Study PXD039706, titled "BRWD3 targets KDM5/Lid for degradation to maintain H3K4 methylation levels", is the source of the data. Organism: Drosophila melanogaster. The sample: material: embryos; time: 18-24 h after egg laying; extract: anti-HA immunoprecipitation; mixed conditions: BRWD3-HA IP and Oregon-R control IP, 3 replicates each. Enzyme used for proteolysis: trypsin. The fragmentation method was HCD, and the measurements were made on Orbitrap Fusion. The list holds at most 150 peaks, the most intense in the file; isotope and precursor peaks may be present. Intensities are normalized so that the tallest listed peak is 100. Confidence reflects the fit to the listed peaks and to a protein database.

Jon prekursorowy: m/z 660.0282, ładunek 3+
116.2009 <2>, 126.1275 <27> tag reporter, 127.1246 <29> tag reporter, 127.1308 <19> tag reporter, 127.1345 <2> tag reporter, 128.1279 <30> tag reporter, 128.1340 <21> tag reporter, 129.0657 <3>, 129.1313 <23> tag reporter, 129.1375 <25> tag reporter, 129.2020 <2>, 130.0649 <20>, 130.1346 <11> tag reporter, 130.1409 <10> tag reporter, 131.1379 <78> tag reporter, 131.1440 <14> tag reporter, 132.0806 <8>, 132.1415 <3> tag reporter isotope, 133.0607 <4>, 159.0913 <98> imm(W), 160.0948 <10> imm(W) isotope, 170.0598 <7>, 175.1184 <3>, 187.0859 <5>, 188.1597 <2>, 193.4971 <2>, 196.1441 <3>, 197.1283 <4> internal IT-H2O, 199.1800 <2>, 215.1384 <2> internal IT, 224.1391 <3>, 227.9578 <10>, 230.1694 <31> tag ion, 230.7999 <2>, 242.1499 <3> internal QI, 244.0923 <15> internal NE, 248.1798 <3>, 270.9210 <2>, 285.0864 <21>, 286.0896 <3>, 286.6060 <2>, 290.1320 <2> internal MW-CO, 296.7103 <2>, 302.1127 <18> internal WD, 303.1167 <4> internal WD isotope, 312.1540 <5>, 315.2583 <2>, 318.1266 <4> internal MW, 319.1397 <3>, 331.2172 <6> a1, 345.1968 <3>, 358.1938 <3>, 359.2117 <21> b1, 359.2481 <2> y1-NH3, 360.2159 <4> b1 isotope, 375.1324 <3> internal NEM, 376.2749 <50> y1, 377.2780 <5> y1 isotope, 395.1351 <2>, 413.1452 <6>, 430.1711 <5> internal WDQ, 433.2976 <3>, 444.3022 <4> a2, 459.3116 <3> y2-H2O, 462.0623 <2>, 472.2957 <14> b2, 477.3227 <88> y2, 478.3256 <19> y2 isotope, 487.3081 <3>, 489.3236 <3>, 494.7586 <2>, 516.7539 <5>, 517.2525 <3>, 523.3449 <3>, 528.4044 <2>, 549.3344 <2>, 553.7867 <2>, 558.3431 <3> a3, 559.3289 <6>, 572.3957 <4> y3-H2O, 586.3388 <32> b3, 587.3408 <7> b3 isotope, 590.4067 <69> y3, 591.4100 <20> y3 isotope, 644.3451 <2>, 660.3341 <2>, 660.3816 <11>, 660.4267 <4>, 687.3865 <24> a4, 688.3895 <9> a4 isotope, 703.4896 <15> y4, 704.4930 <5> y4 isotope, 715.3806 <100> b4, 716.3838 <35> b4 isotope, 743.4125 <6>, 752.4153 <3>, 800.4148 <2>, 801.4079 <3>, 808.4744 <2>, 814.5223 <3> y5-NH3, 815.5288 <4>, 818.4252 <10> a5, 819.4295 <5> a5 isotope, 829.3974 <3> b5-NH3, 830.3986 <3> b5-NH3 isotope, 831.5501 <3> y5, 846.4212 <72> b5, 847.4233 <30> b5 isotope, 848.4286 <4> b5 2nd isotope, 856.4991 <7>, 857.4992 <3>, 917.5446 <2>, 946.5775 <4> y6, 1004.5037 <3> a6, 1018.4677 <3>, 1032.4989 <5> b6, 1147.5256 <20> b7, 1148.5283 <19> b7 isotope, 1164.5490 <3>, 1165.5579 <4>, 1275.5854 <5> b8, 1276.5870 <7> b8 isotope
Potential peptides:
1) (tmt)-EINEMWDQIITK(tmt), probability 99%
Theoretical neutral mass: 1977.0647 Da | Species: Drosophila melanogaster | Measured neutral mass: 1977.063 Da | Residues the ladder does not order: none